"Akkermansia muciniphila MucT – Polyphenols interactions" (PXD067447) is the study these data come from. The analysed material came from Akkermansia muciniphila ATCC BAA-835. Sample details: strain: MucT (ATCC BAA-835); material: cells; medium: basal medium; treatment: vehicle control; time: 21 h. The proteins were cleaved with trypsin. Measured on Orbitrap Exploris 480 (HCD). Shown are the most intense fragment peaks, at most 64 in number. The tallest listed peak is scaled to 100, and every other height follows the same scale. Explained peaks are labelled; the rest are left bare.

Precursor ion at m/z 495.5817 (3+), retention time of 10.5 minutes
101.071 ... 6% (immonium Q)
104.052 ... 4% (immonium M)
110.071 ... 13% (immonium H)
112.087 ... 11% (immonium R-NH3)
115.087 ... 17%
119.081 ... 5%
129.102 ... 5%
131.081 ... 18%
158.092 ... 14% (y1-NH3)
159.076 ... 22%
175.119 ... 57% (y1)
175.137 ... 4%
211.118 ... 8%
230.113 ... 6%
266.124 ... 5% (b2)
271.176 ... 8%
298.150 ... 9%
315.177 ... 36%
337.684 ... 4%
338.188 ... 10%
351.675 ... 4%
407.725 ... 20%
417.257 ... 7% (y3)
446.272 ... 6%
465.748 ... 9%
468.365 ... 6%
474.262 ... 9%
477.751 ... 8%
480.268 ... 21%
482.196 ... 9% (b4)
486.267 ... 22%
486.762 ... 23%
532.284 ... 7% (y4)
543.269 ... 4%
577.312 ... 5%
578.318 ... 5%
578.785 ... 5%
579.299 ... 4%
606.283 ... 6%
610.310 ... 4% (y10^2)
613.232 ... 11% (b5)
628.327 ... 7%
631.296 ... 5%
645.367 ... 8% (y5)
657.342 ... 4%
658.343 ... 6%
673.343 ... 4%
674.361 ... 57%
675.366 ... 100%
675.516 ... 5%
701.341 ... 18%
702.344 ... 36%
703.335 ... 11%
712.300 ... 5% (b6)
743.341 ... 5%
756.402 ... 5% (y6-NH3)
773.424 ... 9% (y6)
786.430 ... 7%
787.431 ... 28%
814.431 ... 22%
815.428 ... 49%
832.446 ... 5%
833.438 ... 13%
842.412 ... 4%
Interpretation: HQSEMVQLDKNR [99%]
Modifications: none | Formula: C60H101N21O21S | Mass error: +2.1 ppm | Intensity explained: 20% | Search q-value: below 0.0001 | Protein match: exo-alpha-sialidase (Amuc_1547, B2ULI1) | Protein positions: 349-360 | Taxon: Akkermansia muciniphila | Observed mass: 1483.723 Da
Apparently also in the isolation window: SARPMSALR [z=2] - 159.076 b2 | 315.177 b3 | 446.272 y4 | 543.269 b5 | 577.312 y5 | 674.361 y6 | 701.341 b7